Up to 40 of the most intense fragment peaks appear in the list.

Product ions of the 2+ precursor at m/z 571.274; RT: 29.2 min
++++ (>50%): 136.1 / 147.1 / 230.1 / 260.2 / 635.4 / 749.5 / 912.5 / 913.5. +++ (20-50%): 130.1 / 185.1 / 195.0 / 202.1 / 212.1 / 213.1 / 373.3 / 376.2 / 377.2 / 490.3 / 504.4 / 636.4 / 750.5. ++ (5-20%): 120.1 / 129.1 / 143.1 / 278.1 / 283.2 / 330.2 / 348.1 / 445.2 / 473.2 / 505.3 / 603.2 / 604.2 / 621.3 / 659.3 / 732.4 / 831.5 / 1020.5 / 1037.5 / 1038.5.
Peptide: DNYNMMLLK
Est. probability: 99%
Other candidates: -
Chemical formula: C49H80N12O15S2
Theoretical neutral mass: 1140.5308 Da
Explained intensity: 68%
Bonds covered: 7 of 8
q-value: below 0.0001
From protein: Small ribosomal subunit protein uS3 (rps3, A9A5I9)
Protein positions: 10-18
Fragment matches: y1-H2O+ 129.1, y1-NH3+ 130.1, imm. Y 136.1, y1+ 147.1, a2+ 202.1, b2-H2O+ 212.1, b2-NH3+ 213.1, b2+ 230.1, y2+ 260.2, y3+ 373.3, b3-NH3+ 376.2, y4+ 504.4, y4+ M+1 505.3, b5-NH3+ 621.3, y5+ 635.4, y5+ M+1 636.4, y6-NH3+ 732.4, y6+ 749.5, y6+ M+1 750.5, y7+ 912.5

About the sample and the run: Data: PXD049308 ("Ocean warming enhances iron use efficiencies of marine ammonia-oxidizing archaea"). The biological material was derived from Nitrosopumilus maritimus SCM1. Mid-exponential cells; proteins extracted by modified bead-beating method, trypsin digested; LC-MS/MS on Dionex nanoLC coupled to Thermo Orbitrap Fusion. The sample: strain: SCM1; material: whole cells; medium: trace metal clean medium with 1 mM ammonia. Protein cleavage by trypsin. Acquisition was done on Orbitrap Fusion. Fragment tolerance: 0.5 m/z.